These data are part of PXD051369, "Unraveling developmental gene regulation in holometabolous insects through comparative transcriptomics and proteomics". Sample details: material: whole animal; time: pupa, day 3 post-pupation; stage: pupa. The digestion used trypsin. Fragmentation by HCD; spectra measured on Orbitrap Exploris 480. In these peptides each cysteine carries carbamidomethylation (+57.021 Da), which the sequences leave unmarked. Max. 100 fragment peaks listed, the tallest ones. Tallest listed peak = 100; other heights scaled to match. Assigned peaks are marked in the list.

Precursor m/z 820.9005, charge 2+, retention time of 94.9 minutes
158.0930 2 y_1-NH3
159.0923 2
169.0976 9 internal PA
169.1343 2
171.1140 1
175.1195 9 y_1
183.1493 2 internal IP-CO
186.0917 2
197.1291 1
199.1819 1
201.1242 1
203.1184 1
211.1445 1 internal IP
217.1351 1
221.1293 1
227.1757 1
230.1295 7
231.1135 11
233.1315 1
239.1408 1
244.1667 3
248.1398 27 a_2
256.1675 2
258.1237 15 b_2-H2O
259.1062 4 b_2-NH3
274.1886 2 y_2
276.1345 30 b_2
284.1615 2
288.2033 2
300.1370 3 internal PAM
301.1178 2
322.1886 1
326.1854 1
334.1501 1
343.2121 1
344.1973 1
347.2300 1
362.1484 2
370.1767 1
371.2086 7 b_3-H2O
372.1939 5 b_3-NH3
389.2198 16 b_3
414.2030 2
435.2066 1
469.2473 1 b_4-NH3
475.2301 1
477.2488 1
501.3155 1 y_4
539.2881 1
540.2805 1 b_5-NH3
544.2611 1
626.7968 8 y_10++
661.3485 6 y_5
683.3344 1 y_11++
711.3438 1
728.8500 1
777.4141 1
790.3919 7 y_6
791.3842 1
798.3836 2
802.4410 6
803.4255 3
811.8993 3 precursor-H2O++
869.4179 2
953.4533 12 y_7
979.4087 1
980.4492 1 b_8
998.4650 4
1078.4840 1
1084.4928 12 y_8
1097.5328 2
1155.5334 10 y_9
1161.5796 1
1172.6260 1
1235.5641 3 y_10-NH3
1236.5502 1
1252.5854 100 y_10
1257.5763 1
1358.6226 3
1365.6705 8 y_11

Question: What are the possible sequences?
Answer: QFIPAMYECNLVR, 99%